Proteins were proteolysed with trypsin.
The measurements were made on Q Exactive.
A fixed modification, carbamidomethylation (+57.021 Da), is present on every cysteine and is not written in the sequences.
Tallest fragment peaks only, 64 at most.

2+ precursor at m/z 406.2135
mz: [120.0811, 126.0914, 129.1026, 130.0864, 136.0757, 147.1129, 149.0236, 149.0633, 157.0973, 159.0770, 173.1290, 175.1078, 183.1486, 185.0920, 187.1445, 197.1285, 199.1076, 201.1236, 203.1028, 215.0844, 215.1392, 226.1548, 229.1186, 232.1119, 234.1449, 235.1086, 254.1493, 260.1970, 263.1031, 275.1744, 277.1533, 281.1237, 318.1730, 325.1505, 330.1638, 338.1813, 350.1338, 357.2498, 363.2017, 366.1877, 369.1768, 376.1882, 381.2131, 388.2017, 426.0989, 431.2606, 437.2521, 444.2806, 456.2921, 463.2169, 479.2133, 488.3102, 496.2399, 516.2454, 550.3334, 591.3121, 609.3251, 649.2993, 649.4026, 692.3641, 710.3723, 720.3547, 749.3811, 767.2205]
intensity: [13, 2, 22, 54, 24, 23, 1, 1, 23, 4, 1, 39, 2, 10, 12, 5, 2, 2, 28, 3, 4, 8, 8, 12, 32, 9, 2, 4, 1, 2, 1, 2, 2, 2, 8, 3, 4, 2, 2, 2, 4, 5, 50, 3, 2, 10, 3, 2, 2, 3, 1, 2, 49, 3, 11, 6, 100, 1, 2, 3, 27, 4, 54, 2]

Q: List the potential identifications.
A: TTLDFSK
Confidence: firm, 99%
Runners-up: n/a

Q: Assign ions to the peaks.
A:
147.1129	y1
234.1449	y2
381.2131	y3
496.2399	y4
609.3251	y5
710.3723	y6
203.1028	b2
129.1026	y1-H2O
130.0864	y1-NH3
363.2017	y3-H2O
479.2133	y4-NH3
591.3121	y5-H2O
692.3641	y6-H2O
185.0920	b2-H2O
175.1078	a2
187.1445	internal TL-CO
197.1285	internal TL-H2O
201.1236	internal LD-CO
215.1392	internal TL
229.1186	internal LD
235.1086	internal FS
263.1031	internal DF
330.1638	internal TLD
350.1338	internal DFS
376.1882	internal LDF
463.2169	internal LDFS
120.0811	imm. F

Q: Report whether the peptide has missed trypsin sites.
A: No missed sites.

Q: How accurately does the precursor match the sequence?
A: The calculated m/z is 406.2134, so the error is +0.1 ppm.